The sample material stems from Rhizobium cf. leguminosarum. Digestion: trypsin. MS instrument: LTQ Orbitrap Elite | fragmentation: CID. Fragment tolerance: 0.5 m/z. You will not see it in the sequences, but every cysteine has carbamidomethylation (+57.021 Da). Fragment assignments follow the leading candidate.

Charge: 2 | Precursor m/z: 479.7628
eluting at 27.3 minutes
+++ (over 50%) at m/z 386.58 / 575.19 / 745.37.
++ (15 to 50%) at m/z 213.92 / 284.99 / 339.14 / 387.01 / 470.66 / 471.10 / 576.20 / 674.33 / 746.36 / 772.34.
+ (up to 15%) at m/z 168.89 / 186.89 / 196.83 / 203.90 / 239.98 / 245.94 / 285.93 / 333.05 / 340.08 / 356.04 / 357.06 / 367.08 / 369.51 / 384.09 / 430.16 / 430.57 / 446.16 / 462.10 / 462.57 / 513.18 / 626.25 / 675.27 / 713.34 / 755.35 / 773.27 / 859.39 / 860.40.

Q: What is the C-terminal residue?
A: That is lysine (K).

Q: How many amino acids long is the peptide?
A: Number of residues: 9.

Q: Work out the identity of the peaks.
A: 203.90: y2, 333.05: y3, 446.16: y4, 575.19: y5, 674.33: y6, 745.37: y7, 859.39: y8, 430.16: y8^2+, 213.92: b2, 284.99: b3, 384.09: b4, 513.18: b5, 626.25: b6, 755.35: b7, 186.89: y2-NH3, 196.83: b2-NH3, 367.08: b4-NH3, 356.04: a4, 471.10: p-H2O^2+, 576.20: y5 iso1, 675.27: y6 iso1, 746.36: y7 iso1, 860.40: y8 iso1

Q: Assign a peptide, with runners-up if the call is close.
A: VNAVELEGK (prob. 99%)

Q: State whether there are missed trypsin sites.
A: There are none.

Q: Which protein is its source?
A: N-acetyl-gamma-glutamyl-phosphate reductase (argC, B5ZXZ1, Rhizobium leguminosarum), residues 259 to 267 (not unique: other genes encoding it, 1).

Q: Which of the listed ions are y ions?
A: y2, y3, y4, y5, y6, y7 and y8.